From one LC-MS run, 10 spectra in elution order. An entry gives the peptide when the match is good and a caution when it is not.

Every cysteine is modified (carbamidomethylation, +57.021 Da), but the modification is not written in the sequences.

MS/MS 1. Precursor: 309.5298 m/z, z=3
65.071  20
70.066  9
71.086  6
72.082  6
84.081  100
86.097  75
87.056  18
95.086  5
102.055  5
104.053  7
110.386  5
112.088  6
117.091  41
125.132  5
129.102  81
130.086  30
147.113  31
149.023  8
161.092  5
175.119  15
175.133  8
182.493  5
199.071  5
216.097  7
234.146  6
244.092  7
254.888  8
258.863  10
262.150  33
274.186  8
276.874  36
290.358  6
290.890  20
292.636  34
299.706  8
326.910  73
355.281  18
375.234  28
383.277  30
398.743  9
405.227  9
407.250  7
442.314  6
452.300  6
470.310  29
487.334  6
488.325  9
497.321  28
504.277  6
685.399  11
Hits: none found

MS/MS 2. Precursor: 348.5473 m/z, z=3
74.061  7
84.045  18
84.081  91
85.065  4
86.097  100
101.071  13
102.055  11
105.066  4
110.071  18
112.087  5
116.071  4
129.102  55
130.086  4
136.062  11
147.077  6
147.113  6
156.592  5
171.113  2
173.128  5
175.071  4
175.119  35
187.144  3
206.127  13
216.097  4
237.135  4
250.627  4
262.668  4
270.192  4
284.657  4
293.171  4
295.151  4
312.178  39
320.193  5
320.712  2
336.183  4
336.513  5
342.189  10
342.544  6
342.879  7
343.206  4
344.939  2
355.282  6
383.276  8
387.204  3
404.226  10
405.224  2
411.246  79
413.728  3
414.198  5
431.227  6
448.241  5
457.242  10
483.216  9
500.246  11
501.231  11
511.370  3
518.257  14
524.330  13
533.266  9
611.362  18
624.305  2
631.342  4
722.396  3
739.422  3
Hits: {"RIIKETQR": "45%"}
Peak identities:
74.061 → T immonium
84.045 → E-H2O immonium
84.081 → K-NH3 immonium
86.097 → L/I immonium
101.071 → Q immonium
102.055 → E immonium
112.087 → R-NH3 immonium
175.119 → y1
270.192 → b2
320.712 → b5++
342.544 → precursor-H2O+++
342.879 → precursor-H2O+++ iso1
355.282 → a3
383.276 → b3
404.226 → y3
511.370 → b4
533.266 → y4

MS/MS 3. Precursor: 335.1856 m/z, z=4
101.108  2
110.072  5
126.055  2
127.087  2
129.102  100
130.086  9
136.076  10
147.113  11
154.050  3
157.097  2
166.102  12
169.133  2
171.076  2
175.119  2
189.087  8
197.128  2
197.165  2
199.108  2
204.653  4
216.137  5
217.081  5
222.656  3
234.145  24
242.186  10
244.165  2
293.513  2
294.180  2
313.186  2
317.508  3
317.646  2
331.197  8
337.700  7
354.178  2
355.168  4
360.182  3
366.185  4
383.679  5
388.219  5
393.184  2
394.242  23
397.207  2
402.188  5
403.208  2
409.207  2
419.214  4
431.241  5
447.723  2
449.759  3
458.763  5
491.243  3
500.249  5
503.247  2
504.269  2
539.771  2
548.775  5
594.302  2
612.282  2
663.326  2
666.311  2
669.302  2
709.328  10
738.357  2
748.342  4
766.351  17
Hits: none found

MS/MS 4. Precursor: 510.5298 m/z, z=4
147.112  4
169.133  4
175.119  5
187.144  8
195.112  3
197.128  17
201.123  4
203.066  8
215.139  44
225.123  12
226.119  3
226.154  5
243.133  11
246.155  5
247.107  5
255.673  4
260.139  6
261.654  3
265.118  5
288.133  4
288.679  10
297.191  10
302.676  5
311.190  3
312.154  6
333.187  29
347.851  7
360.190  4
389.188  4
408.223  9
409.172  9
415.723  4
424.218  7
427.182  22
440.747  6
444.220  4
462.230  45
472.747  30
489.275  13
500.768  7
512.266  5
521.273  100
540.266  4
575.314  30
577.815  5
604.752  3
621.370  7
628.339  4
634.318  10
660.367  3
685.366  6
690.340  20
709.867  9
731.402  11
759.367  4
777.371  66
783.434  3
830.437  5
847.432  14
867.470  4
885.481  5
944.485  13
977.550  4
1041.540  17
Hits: {"PKAPQVYTIPPPKEQM(+15.99)AK": "90%"}
Peak identities:
147.112 → y1
201.123 → y2-NH3
226.154 → b2
261.654 → b5++
297.191 → b3
302.676 → b6-NH3++
311.190 → b6++
347.851 → y9+++
424.218 → y7++
440.747 → y8-CH4SO++
472.747 → y8++
489.275 → y9-CH4SO++
512.266 → y9-H2O++
521.273 → y9++
577.815 → y10++
621.370 → b6
628.339 → y11++
709.867 → y12++
783.434 → y7-CH4SO
847.432 → y7
867.470 → b8-H2O
885.481 → b8
944.485 → y8
1041.540 → y9

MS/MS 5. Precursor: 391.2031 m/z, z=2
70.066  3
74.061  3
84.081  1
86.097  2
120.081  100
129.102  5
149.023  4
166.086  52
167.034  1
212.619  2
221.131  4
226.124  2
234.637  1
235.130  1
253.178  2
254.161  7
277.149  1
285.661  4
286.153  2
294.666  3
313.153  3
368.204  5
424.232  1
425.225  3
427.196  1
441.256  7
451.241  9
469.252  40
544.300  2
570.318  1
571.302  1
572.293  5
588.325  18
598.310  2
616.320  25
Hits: no peptide assigned

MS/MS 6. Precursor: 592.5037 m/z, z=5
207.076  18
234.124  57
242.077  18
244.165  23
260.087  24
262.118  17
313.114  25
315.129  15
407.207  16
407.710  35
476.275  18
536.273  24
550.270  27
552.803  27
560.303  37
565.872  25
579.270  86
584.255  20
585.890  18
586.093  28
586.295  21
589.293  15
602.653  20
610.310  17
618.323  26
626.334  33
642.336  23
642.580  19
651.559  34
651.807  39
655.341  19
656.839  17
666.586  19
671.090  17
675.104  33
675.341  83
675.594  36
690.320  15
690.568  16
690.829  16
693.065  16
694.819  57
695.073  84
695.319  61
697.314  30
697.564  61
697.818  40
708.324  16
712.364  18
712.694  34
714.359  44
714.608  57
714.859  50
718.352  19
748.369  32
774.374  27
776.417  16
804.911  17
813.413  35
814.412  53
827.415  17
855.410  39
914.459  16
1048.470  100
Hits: no reliable match

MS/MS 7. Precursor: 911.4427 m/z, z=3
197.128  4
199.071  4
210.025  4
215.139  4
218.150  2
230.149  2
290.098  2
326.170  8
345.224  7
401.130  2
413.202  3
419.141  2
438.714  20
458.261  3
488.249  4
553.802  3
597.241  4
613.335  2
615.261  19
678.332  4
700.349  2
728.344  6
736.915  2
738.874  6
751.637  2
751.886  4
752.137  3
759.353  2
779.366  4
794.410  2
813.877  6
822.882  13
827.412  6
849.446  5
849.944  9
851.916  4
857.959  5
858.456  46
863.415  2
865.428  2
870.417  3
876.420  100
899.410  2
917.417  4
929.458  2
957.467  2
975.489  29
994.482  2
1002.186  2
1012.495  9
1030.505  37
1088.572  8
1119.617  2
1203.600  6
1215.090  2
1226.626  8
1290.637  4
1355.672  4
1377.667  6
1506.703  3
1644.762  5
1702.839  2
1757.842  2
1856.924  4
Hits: no reliable match

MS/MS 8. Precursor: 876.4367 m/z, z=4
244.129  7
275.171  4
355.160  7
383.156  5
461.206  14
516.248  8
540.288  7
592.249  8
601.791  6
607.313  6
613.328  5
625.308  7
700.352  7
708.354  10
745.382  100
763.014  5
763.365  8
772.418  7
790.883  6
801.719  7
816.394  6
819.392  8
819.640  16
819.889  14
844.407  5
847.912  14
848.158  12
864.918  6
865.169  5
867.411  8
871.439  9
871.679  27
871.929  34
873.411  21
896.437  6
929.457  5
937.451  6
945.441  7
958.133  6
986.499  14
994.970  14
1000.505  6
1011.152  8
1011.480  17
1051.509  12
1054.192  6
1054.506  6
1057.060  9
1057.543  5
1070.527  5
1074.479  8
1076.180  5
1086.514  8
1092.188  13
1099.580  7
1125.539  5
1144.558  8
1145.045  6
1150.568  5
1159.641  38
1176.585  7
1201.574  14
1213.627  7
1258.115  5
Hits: unassigned

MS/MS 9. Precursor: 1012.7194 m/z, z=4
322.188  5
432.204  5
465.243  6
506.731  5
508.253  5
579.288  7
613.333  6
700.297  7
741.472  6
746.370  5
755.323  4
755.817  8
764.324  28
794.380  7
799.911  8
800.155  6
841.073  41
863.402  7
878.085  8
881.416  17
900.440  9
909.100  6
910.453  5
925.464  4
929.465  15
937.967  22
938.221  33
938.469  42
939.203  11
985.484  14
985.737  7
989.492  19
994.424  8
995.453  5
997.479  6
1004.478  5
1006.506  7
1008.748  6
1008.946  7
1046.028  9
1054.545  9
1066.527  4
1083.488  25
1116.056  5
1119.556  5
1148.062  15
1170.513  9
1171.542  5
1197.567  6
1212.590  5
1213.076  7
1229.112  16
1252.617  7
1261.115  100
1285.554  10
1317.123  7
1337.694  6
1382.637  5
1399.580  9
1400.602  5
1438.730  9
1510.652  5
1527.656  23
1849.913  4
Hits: {"ALHGEATNSMASDNQPEGM(+15.99)ISESLDNLESMMPNKVRK": "75%", "ALHGEATNSMASDNQPEGMISESLDNLESMM(+15.99)PNKVRK": "5%", "ALHGEATNSMASDNQPEGMISESLDNLESM(+15.99)MPNKVRK": "5%"}
The site of the modification is ambiguous.
Peak identities, assuming the first:
322.188 → b3
432.204 → b9-H2O++
506.731 → b10++
508.253 → b5
579.288 → b6
700.297 → b14++
741.472 → y6
755.323 → b15-H2O++
755.817 → b15-NH3++
764.324 → b15++
794.380 → b8
841.073 → y22+++
863.402 → b9-H2O
881.416 → b9
989.492 → y17++
994.424 → b10-H2O
1046.028 → y18++
1083.488 → b11
1116.056 → y20-CH4SO++
1119.556 → y19++
1148.062 → y20++
1170.513 → b12
1212.590 → y21++
1229.112 → y22-CH4SO++
1252.617 → y22-NH3++
1261.115 → y22++
1285.554 → b13
1399.580 → b14
1510.652 → b15-NH3
1527.656 → b15

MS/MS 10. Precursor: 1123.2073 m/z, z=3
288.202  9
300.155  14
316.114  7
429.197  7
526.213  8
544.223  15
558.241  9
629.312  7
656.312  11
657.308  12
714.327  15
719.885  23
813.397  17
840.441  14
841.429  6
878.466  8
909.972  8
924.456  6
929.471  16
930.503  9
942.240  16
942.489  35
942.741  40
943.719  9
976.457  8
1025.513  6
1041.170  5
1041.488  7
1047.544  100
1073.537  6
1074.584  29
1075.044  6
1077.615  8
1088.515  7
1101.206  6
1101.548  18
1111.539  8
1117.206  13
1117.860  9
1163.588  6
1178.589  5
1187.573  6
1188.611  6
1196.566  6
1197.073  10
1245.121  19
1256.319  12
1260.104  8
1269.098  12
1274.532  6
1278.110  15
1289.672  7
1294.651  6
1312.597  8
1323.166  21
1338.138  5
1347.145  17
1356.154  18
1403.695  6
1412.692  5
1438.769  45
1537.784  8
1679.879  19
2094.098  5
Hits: not identified

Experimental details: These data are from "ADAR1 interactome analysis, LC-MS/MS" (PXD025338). The sample under study is from Homo sapiens. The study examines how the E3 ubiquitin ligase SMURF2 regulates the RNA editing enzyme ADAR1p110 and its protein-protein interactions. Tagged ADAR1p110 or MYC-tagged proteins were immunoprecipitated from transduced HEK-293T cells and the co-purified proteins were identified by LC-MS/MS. Transduced HEK-293T cells lysed in 1% NP-40; anti-FLAG or anti-MYC immunoprecipitation, urea wash and 8 M urea elution; LC-MS/MS on Q Exactive, searched as human isoforms database. Recorded for this sample: strain: HEK-293T; material: cells. Digested with trypsin. The instrument was Q Exactive, and the fragmentation method was HCD.